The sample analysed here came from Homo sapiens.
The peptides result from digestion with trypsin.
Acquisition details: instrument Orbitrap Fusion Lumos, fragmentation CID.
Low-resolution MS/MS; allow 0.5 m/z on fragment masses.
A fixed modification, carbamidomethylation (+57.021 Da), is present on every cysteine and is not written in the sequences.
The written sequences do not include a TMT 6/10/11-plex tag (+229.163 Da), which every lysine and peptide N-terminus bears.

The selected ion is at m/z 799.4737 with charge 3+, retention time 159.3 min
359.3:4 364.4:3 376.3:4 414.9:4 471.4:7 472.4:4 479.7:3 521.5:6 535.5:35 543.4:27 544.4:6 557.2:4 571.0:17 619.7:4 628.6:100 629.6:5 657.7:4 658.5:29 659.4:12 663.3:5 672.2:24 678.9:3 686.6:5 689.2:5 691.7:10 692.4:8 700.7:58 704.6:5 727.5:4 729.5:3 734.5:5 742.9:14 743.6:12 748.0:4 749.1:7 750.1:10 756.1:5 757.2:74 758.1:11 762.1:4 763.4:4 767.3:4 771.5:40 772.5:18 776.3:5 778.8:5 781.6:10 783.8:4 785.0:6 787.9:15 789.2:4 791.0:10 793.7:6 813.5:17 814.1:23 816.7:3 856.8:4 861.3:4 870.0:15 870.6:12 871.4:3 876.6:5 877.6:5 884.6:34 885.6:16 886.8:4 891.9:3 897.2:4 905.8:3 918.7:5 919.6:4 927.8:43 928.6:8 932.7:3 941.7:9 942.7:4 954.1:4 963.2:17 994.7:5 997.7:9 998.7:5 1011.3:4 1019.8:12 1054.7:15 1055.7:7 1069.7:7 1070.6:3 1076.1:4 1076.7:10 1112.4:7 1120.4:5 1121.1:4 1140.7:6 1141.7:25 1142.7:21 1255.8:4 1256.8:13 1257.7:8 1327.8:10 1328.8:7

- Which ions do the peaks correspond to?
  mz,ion
359.3,y3 +LAR
543.4,y5 +AL
658.5,y6 +D
771.5,y7 +L
884.6,y8 +L
997.7,y9 +L
1054.7,y10 +G
1141.7,y11 +S
1256.8,y12 +D
1327.8,y13 +A
785.0,y15++ +LQ
727.5,b4
941.7,b6 +TL
1069.7,b7 +Q
535.5,b7++
1140.7,b8 +A
571.0,b8++
1255.8,b9 +D
628.6,b9++
672.2,b10++ +S
700.7,b11++ +G
757.2,b12++ +L
813.5,b13++ +L
870.0,b14++ +L
927.8,b15++ +D
963.2,b16++ +A
1019.8,b17++ +L
691.7,b11-H2O++
544.4,y5 isotope
659.4,y6 isotope
772.5,y7 isotope
885.6,y8 isotope
942.7,b6 isotope
998.7,y9 isotope
1055.7,y10 isotope
1070.6,b7 isotope
1142.7,y11 isotope
1257.7,y12 isotope
1328.8,y13 isotope

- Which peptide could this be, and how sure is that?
  1. RLVETLQADSGLLLDALLAR (99%)

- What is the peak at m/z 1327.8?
  Assignment for m/z 1327.8: y13, i.e. the last 13 residues (ADSGLLLDALLAR), charge 1+.